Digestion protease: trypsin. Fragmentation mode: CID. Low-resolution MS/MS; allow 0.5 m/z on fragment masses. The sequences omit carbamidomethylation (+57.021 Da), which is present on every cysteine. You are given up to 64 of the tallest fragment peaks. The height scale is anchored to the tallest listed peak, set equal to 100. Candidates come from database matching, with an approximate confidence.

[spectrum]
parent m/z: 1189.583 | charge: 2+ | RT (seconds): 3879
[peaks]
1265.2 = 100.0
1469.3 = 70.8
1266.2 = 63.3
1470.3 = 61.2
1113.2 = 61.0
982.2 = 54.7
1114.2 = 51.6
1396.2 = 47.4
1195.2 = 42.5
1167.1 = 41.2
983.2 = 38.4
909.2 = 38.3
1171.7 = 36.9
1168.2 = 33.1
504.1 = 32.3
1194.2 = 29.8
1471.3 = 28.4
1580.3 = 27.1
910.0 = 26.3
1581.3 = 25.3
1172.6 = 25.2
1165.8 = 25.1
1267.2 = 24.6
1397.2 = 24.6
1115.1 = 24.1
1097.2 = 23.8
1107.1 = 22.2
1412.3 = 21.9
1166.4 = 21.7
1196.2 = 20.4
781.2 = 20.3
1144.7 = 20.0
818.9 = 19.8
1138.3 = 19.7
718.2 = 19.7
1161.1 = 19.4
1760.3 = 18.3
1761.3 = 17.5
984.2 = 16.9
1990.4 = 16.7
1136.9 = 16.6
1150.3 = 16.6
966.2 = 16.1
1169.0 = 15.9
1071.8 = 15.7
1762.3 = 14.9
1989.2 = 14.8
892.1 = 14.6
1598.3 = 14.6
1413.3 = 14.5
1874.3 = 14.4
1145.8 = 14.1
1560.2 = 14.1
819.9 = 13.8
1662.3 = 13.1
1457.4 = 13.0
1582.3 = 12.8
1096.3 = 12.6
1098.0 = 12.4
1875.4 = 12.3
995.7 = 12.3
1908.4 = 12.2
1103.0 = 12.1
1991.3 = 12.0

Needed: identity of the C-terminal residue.
Lysine (K)

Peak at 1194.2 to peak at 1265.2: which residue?
Spacing 71.0 -> alanine (A), residue mass 71.0.

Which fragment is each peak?
504.1  y4
718.2  y6
982.2  y8
1097.2  y9
1194.2  y10
1265.2  y11
1412.3  y12
1469.3  y13
781.2  b6
909.2  b7
966.2  b8
1113.2  b9
1396.2  b12
892.1  b7-17
1096.3  b9-17
910.0  b7 isotope
983.2  y8 isotope
1098.0  y9 isotope
1114.2  b9 isotope
1266.2  y11 isotope
1397.2  b12 isotope
1413.3  y12 isotope
1470.3  y13 isotope

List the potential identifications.
- IKDNFYQGFAPDYTTIDLEK (confidence 0.99)

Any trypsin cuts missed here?
n = 1; after K2.

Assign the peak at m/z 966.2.
m/z 966.2 is labelled b8, which refers to the first 8 residues (IKDNFYQG), charge 1+.